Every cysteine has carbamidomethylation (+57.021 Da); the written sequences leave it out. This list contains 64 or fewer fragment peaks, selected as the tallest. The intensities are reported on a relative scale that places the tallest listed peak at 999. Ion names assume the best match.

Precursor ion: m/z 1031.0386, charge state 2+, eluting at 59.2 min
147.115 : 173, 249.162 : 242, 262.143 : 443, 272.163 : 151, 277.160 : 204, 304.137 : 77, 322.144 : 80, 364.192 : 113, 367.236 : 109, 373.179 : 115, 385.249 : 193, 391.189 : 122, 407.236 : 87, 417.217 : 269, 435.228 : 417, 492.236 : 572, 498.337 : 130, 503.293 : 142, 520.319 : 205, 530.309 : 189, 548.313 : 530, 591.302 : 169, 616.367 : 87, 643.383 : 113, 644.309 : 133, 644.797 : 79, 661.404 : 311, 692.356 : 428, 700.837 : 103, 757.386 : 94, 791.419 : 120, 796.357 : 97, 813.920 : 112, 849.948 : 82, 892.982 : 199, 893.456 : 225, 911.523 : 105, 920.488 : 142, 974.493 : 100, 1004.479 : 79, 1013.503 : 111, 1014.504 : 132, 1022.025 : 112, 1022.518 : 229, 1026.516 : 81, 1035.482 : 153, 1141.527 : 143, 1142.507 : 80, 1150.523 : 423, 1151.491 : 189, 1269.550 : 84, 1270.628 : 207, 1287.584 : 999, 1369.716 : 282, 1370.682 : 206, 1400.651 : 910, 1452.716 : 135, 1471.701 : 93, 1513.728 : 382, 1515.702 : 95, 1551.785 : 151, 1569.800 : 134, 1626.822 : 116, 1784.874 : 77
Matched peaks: 147.115 y1 | 262.143 y2 | 391.189 y3 | 492.236 y4 | 591.302 y5 | 692.356 y6 | 791.419 y7 | 1035.482 y9 | 1150.523 y10 | 1287.584 y11 | 1400.651 y12 | 700.837 y12^2 | 1513.728 y13 | 757.386 y13^2 | 1626.822 y14 | 813.920 y14^2 | 1784.874 y16 | 974.493 y17^2 | 277.160 b2 | 364.192 b3 | 435.228 b4 | 548.313 b5 | 661.404 b6 | 911.523 b8 | 1270.628 b11 | 1369.716 b12 | 1569.800 b14 | 373.179 y3-H2O | 1269.550 y11-H2O | 417.217 b4-H2O | 530.309 b5-H2O | 643.383 b6-H2O | 1452.716 b13-H2O | 1551.785 b14-H2O | 249.162 a2 | 407.236 a4 | 520.319 a5 | 1022.025 precursor-H2O^2 | 1022.518 precursor-NH3^2 | 272.163 internal SAL | 322.144 internal YSA | 385.249 internal SALI
Best hit: IYSALILHDDEVTVTEDK
Estimated probability: 0.99
PTMs: none
Chemical formula: C91H145N21O33
Cleavages seen: 16 of 17
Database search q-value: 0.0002
Taxon: Homo sapiens
Measured neutral mass: 2060.063 Da
Specificity: one end was not made by the enzyme
Stretches of unproven order: D10-E11

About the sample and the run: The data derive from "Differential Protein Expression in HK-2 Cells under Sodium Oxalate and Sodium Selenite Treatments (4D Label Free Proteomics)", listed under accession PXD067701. The sample material stems from Homo sapiens. Sample details: strain: HK-2; material: cells; treatment: sodium oxalate. Digestion of the proteins employed trypsin. MS/MS on Q Exactive, fragmentation by HCD.